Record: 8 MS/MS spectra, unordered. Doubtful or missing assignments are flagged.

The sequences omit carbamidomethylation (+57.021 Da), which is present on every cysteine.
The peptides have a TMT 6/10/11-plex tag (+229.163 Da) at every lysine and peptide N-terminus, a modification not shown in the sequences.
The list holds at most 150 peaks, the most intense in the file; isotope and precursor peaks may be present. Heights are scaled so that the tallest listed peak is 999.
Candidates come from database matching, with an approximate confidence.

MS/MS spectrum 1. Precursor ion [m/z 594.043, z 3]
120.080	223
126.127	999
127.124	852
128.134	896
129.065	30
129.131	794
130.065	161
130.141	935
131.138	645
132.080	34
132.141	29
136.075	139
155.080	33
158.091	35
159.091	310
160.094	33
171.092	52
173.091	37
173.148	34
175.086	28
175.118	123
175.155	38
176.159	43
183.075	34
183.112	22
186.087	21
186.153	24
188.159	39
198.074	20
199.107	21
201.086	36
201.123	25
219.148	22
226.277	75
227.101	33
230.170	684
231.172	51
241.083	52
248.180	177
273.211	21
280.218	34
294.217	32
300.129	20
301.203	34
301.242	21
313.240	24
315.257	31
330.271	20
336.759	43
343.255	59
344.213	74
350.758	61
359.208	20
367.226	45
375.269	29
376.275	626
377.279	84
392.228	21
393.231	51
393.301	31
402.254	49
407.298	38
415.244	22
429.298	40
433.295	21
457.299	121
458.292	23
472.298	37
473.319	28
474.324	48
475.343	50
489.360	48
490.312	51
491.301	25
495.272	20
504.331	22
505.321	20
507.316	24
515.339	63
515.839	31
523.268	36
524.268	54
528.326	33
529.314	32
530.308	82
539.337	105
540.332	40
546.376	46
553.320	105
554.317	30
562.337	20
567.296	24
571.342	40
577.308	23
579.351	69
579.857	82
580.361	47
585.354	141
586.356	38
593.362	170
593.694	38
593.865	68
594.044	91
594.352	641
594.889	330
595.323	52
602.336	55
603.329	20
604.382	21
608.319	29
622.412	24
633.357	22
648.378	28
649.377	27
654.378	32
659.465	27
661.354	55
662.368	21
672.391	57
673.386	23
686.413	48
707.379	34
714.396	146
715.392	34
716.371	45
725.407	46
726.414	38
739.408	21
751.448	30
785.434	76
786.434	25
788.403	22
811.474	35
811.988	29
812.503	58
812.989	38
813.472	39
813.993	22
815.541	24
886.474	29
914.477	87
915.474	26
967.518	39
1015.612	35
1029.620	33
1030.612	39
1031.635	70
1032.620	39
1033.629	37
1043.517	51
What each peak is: [(376.28, "y1"), (475.34, "y2"), (622.41, "y3"), (751.45, "y4"), (967.52, "y6"), (294.22, "b1^2+"), (350.76, "b2^2+"), (407.30, "b3^2+"), (515.34, "b5^2+"), (579.86, "b6^2+"), (367.23, "y4-H2O^2+"), (571.34, "b6-NH3^2+"), (594.04, "precursor^3+"), (120.08, "Imm-F"), (230.17, "tag ion"), (126.13, "reporter"), (127.12, "reporter"), (128.13, "reporter"), (129.13, "reporter"), (130.14, "reporter"), (131.14, "reporter"), (132.14, "reporter M+1"), (231.17, "tag ion M+1"), (377.28, "y1 M+1"), (515.84, "b5^2+ M+1"), (580.36, "b6^2+ M+1")]
Peptide: KLITDEFVK (moderate)

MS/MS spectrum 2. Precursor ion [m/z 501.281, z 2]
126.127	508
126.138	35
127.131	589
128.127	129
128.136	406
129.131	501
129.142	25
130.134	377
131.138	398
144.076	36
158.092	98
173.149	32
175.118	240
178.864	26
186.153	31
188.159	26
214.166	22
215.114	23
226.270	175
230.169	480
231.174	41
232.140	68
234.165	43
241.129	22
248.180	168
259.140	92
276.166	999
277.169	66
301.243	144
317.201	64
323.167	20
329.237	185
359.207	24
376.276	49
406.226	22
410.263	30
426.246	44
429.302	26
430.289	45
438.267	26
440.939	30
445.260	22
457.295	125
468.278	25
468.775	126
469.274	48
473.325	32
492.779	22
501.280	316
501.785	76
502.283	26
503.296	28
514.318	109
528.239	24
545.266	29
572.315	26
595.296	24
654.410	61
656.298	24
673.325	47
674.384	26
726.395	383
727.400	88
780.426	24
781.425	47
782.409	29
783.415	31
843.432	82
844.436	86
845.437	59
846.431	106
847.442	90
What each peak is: [(175.12, "y1"), (276.17, "y2"), (545.27, "y5"), (673.33, "y6"), (329.24, "b1"), (457.30, "b2"), (514.32, "b3"), (726.40, "b5"), (158.09, "y1-NH3"), (259.14, "y2-NH3"), (528.24, "y5-NH3"), (656.30, "y6-NH3"), (301.24, "a1"), (429.30, "a2"), (501.28, "precursor^2+"), (230.17, "tag ion"), (126.13, "reporter"), (127.13, "reporter"), (128.13, "reporter"), (128.14, "reporter"), (129.13, "reporter"), (129.14, "reporter"), (130.13, "reporter"), (131.14, "reporter"), (231.17, "tag ion M+1"), (277.17, "y2 M+1"), (501.79, "precursor^2+ M+1"), (502.28, "precursor^2+ M+2"), (727.40, "b5 M+1")]
Peptide: VQGPDTR (moderate)

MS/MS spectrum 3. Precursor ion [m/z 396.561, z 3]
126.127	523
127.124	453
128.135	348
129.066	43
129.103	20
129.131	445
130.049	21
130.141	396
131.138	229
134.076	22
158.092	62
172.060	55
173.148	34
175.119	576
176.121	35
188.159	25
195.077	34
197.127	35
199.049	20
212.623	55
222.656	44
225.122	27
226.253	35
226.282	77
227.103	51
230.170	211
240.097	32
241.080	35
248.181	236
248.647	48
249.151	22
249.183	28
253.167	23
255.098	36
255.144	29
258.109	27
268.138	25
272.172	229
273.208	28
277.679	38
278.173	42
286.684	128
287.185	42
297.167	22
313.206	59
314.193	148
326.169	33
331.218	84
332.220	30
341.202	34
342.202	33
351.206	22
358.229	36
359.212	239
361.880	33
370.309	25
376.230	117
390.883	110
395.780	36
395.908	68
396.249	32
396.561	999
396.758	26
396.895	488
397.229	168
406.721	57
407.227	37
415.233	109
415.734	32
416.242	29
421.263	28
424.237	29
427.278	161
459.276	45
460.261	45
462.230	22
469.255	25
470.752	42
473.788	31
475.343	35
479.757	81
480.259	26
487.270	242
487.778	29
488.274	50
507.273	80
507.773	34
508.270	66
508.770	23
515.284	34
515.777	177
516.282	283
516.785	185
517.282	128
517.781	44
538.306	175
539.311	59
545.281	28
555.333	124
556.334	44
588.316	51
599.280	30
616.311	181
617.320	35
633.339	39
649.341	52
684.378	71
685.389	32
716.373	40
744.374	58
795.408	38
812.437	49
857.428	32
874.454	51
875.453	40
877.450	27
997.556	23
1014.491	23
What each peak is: [(175.12, "y1"), (331.22, "y2"), (222.66, "y3^2+"), (286.68, "y4^2+"), (351.21, "y5^2+"), (415.23, "y6^2+"), (359.21, "b1"), (487.27, "b2"), (616.31, "b3"), (744.37, "b4"), (158.09, "y1-NH3"), (314.19, "y2-NH3"), (427.28, "y3-NH3"), (555.33, "y4-NH3"), (278.17, "y4-NH3^2+"), (684.38, "y5-NH3"), (812.44, "y6-NH3"), (406.72, "y6-NH3^2+"), (469.26, "b2-H2O"), (599.28, "b3-NH3"), (459.28, "a2"), (588.32, "a3"), (716.37, "a4"), (390.88, "precursor-NH3^3+"), (396.56, "precursor^3+"), (240.10, "internal QE-H2O"), (258.11, "internal QE"), (230.17, "tag ion"), (126.13, "reporter"), (127.12, "reporter"), (128.14, "reporter"), (129.13, "reporter"), (130.14, "reporter"), (131.14, "reporter"), (176.12, "y1 M+1"), (287.19, "y4^2+ M+1"), (332.22, "y2 M+1"), (396.90, "precursor^3+ M+1"), (397.23, "precursor^3+ M+2"), (415.73, "y6^2+ M+1"), (488.27, "b2 M+1"), (556.33, "y4-NH3 M+1"), (617.32, "b3 M+1")]
Peptide: EQEQLRR (high)
Formula: C46[13C]4H87N16[15N]O16 | Calculated mass: 1186.6621 Da | Cleavages seen: 6 of 6

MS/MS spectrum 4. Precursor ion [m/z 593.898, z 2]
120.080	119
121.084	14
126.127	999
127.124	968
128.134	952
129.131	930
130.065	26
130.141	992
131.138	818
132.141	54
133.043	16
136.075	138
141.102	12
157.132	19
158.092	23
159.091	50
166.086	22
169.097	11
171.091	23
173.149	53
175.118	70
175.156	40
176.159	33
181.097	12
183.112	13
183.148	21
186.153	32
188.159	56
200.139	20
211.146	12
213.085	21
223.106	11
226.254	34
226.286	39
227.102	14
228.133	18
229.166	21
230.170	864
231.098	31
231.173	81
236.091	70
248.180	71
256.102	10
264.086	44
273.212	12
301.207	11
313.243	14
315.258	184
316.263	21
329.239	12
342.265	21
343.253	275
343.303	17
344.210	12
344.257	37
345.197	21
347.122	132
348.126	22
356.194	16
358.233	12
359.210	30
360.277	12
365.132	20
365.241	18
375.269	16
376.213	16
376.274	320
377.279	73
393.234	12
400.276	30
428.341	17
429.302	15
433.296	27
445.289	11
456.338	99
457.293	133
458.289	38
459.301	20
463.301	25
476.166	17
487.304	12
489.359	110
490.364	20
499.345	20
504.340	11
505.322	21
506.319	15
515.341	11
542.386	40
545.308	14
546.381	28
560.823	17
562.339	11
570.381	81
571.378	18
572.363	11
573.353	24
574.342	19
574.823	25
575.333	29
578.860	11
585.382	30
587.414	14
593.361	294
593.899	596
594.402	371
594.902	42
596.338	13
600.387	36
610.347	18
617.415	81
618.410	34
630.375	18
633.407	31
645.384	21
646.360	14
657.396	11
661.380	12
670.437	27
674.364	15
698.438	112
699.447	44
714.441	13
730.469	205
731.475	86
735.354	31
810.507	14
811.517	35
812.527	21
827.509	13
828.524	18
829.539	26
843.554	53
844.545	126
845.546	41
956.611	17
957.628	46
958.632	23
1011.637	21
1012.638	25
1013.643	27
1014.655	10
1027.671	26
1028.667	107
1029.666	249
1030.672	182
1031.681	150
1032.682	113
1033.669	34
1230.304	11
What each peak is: [(376.27, "y1"), (489.36, "y2"), (617.42, "y3"), (844.55, "y6"), (343.25, "b1"), (400.28, "b2"), (499.35, "b3"), (570.38, "b4"), (698.44, "b5"), (811.52, "b6"), (600.39, "y3-NH3"), (827.51, "y6-NH3"), (315.26, "a1"), (542.39, "a4"), (585.38, "precursor-NH3^2+"), (593.90, "precursor^2+"), (228.13, "internal GVA"), (356.19, "internal GVAQ"), (230.17, "tag ion"), (126.13, "reporter"), (127.12, "reporter"), (128.13, "reporter"), (129.13, "reporter"), (130.14, "reporter"), (131.14, "reporter"), (132.14, "reporter M+1"), (231.17, "tag ion M+1"), (316.26, "a1 M+1"), (344.26, "b1 M+1"), (377.28, "y1 M+1"), (490.36, "y2 M+1"), (594.40, "precursor^2+ M+1"), (594.90, "precursor^2+ M+2"), (699.45, "b5 M+1"), (812.53, "b6 M+1"), (845.55, "y6 M+1")]
Peptide: LGVAQIK (moderate)

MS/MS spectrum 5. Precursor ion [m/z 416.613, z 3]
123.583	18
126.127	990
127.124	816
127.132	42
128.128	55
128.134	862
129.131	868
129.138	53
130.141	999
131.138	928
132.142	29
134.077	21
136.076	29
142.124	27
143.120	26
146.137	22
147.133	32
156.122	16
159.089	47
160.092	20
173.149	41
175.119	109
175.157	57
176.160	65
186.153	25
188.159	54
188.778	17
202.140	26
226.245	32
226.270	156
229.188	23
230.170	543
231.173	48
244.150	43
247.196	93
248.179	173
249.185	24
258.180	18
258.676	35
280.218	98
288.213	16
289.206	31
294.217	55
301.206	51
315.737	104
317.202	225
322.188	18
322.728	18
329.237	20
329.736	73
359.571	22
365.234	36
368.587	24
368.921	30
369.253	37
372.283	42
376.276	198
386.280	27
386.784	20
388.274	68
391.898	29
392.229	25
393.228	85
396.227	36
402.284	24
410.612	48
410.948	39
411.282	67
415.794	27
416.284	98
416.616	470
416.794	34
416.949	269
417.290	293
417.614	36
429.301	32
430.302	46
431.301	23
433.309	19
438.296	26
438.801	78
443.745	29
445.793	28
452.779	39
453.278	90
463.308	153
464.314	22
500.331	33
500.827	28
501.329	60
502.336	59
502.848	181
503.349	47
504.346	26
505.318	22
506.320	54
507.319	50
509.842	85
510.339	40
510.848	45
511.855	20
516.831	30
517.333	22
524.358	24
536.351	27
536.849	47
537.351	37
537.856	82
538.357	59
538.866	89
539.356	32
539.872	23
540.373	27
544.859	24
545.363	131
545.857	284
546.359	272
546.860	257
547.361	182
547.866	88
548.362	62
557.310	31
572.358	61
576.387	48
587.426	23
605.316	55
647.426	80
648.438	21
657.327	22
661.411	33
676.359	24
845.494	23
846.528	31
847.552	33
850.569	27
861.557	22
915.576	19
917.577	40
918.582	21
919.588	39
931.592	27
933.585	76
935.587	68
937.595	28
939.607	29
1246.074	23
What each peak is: no ion series assigned
Peptide: unidentified

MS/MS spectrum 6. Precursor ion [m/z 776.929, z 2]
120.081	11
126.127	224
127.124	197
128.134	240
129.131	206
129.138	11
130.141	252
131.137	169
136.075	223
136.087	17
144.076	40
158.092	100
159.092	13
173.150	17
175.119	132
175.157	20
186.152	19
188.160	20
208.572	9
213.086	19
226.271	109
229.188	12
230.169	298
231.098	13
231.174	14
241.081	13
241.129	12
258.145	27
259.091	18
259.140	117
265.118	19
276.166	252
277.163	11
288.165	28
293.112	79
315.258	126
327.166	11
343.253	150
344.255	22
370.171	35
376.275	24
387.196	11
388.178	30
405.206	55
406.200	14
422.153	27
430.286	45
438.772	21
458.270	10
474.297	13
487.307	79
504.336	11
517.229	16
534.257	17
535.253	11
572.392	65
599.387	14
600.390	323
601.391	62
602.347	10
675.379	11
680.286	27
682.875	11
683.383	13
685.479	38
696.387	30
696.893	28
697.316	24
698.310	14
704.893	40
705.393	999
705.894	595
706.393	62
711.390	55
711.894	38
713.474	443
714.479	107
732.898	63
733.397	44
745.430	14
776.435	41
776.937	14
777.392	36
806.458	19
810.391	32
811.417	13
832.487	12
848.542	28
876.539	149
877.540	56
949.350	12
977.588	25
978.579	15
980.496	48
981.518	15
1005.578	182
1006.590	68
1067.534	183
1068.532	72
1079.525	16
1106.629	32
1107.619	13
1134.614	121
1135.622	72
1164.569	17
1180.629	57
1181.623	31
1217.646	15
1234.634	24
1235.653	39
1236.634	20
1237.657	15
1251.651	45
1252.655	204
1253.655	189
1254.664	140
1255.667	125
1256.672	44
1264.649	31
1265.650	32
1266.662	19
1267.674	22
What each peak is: no ion series assigned
Peptide: unidentified

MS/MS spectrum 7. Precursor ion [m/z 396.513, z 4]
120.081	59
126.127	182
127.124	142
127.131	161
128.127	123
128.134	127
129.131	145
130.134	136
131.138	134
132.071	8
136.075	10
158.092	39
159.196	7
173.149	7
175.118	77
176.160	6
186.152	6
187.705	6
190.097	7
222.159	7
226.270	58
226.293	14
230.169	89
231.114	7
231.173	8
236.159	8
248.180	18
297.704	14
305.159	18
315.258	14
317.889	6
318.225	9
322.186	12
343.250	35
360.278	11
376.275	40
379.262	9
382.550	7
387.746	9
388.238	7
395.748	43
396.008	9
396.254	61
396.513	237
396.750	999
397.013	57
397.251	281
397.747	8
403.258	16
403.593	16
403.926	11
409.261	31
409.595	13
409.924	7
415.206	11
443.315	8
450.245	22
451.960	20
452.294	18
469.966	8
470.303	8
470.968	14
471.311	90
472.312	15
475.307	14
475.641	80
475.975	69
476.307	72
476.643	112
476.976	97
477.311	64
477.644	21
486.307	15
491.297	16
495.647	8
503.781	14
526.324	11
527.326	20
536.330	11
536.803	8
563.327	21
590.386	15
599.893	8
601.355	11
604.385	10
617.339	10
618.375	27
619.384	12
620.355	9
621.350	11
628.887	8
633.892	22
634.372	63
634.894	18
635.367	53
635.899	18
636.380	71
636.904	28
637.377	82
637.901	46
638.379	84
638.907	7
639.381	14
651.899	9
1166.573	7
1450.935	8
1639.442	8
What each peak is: no ion series assigned
Peptide: no peptide assigned

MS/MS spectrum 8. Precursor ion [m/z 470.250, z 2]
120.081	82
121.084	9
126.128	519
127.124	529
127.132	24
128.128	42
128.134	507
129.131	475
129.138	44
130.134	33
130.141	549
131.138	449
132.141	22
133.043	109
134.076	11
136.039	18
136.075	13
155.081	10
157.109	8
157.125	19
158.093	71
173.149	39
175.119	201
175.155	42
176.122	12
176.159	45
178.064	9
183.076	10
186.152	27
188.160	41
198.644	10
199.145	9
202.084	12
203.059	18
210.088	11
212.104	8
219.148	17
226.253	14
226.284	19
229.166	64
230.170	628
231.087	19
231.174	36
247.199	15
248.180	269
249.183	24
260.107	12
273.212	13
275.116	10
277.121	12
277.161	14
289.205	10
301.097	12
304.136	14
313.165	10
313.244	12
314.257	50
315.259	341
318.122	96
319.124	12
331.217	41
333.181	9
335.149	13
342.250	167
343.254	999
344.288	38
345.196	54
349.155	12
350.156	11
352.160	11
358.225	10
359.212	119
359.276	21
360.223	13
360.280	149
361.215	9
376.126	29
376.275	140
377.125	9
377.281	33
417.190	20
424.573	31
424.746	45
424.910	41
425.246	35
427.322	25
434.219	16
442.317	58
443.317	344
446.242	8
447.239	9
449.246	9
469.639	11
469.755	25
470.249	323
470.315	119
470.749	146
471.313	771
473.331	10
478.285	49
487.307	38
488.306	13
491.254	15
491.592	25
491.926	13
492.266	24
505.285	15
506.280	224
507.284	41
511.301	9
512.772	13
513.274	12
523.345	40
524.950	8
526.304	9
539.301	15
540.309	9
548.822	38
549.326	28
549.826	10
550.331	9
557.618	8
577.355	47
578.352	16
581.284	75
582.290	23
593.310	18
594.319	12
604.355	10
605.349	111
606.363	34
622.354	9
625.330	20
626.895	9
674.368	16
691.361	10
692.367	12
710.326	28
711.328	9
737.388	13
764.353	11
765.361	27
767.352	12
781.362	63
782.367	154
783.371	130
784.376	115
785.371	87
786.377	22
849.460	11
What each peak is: no ion series assigned
Peptide: none found

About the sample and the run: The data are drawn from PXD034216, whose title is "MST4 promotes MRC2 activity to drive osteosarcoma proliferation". Taxonomy: Homo sapiens. Sample conditions: strain: SaOS-2; material: osteosarcoma cells; tmt mix: MST4 overexpression and empty vector control, three replicates each. Enzyme: trypsin. Acquisition details: instrument Orbitrap Fusion, fragmentation HCD.